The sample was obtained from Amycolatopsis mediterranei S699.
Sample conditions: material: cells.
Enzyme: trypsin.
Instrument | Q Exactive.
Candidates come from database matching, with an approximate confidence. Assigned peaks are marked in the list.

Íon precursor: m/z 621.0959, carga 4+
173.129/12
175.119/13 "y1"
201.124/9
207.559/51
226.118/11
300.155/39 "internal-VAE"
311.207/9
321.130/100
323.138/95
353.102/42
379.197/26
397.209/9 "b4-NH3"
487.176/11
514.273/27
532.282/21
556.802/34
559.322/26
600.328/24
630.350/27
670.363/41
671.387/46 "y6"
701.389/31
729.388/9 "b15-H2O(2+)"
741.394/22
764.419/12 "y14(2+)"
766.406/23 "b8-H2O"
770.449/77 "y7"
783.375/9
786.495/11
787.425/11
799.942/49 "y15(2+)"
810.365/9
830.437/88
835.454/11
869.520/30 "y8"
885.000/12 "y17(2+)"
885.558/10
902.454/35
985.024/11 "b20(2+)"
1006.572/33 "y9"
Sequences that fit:
1. QALTVAEAVAGHDLVHVVASPLQR (0.90)
PTMs: none
Precursor mass error: +1.8 ppm
Share of listed intensity explained: 31%
Backbone bonds with an ion: 9 of 23
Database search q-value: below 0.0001
Observed mass: 2480.354 Da
Order not fixed by the main ion series: Q1-E7, A8-V9, G11-V15, A19-S20, P21-Q23